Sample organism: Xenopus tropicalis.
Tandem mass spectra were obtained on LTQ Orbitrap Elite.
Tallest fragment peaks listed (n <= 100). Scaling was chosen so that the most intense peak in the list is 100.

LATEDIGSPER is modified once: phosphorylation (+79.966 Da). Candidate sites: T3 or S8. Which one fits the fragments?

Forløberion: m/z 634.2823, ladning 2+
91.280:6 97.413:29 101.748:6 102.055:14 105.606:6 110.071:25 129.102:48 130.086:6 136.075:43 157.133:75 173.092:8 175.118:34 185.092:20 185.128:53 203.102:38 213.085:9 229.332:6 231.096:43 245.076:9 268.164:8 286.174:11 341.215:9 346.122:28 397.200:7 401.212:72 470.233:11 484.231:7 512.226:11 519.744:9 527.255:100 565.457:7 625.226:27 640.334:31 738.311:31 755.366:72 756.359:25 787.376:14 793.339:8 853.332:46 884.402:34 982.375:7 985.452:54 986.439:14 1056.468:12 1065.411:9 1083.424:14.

Putting the modification on S8 matches y5 at 625.226, y6 at 738.311 and y7 at 853.332; putting it on T3 does not. Site = S8; peptide = LATEDIGS[+79.9663]PER.

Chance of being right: 0.99
What each peak is:
102.055	immonium E
157.133	a2
173.092	int. AT
175.118	y1
185.128	b2
203.102	int. TE-CO
213.085	int. TE-H2O
231.096	int. TE
245.076	int. ED
268.164	b3-H2O
286.174	b3
346.122	int. TED
397.200	b4-H2O
401.212	y3
470.233	y4-H3PO4
512.226	b5-H2O
527.255	y5-H3PO4
625.226	y5
640.334	y6-H3PO4
738.311	y6
755.366	y7-H3PO4
756.359	y7-H3PO4 M+1
853.332	y7
884.402	y8-H3PO4
982.375	y8
985.452	y9-H3PO4
986.439	y9-H3PO4 M+1
1056.468	y10-H3PO4
1065.411	y9-H2O
1083.424	y9